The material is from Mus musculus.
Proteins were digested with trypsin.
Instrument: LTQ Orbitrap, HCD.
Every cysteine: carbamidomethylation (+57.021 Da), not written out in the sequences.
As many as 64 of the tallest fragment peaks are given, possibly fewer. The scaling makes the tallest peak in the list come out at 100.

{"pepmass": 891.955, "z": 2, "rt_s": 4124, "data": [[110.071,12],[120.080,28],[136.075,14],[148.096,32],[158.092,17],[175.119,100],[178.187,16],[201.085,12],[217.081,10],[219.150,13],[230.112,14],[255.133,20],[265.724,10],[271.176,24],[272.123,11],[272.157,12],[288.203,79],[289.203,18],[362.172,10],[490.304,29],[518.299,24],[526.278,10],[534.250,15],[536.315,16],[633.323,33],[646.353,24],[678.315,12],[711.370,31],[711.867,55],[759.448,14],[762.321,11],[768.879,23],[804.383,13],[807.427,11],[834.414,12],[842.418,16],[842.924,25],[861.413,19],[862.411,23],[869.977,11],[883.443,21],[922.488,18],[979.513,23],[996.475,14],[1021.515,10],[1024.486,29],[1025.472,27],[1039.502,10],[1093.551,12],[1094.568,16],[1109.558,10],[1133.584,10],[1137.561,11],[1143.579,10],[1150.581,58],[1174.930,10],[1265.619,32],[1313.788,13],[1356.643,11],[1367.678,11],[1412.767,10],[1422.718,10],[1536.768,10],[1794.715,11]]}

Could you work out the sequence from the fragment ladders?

The precursor at m/z 891.955, charge 2+, has a neutral mass of 1781.895 Da.

The y ladder begins at 19.018 (water plus a proton) and is read from the C-terminus:
y1 175.119: +156.101 = R
y2 288.203: +113.084 = L/I
y(n) 646.353: +358.150 = a gap that this step does not resolve
y(n) 759.448: +113.095 = L/I
y(n) 979.513: +220.065 = a gap, perhaps G + Y
y(n) 1093.551: +114.038 = N
y(n) 1150.581: +57.030 = G
y(n) 1265.619: +115.038 = D
y(n) 1536.768: +271.149 = a gap that this step does not resolve
What is left from the last y ion to MH+: 246.13 = a gap, perhaps F + V

Reading the b ions from the N-terminus, with a proton (1.007) as the start:
b(n) 362.172: +361.165 = a gap that this step does not resolve
b(n) 518.299: +156.127 = K(+28.03)
b(n) 633.323: +115.024 = D
b(n) 804.383: +171.060 = a gap, perhaps G + N
b(n) 861.413: +57.030 = G
b(n) 1024.486: +163.073 = Y
b(n) 1137.561: +113.075 = L/I

Given the precursor mass, the b ion at 362.172 and the y ion at 1536.768 break bonds that are 115.03 apart: D

Putting the steps together: [gap 246.13]DK(me2)DGNGYL[gap 358.150]LR. This is not a full sequence. L = Leu or Ile.

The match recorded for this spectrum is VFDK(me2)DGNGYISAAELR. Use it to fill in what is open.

246.13 = VF (calculated 246.137)
358.150 = SAAE (calculated 358.149)
The peptide's calculated mass is 1781.895 Da.

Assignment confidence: 90%
Fragment assignments:
175.119  y1
288.203  y2
646.353  y6
759.448  y7
922.488  y8
979.513  y9
1093.551  y10
1150.581  y11
1265.619  y12
711.370  y13²⁺
1536.768  y14
768.879  y14²⁺
842.418  y15²⁺
362.172  b3
518.299  b4
633.323  b5
804.383  b7
861.413  b8
1024.486  b9
1137.561  b10
158.092  y1-NH3
271.176  y2-NH3
219.150  a2
490.304  a4
996.475  a9
1109.558  a10
883.443  prec-NH3²⁺
201.085  int. AE
230.112  int. SAA
272.123  int. AAE
120.080  immonium F
136.075  immonium Y
842.924  y15²⁺ isotope